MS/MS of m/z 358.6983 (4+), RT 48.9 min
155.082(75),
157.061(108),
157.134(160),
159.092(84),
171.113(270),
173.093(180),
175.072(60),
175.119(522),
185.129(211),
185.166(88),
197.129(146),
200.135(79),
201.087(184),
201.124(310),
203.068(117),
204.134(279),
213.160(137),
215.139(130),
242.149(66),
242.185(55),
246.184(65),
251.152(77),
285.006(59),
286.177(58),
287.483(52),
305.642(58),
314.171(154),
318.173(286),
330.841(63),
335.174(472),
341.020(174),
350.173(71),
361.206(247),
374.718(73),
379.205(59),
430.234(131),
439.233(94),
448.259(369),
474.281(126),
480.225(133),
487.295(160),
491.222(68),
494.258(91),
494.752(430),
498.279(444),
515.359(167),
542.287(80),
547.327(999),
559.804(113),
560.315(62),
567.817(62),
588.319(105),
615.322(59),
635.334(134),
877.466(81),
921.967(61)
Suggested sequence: LAEIQELHHSVR (0.99)
Modified residues: none; Chemical formula: C62H102N20O19; Monoisotopic mass: 1430.7630 Da; Bond coverage: 7 of 11; Order not shown by the fragments: L1-A2, I4-Q5, H9-V11
Fragment annotation: 175.119 is y1, 498.279 is y4, 635.334 is y5, 318.173 is y5(2+), 374.718 is y6(2+), 877.466 is y7, 439.233 is y7(2+), 559.804 is y9(2+), 185.129 is b2, 314.171 is b3, 430.234 is y7-18(2+), 494.258 is y8-18(2+), 494.752 is y8-17(2+), 615.322 is y10-18(2+), 157.134 is a2, 286.177 is a3

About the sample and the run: The sample analysed here came from Mus musculus. Proteins were proteolysed with trypsin. Fragment spectra were generated by HCD and measured on Orbitrap Exploris 480.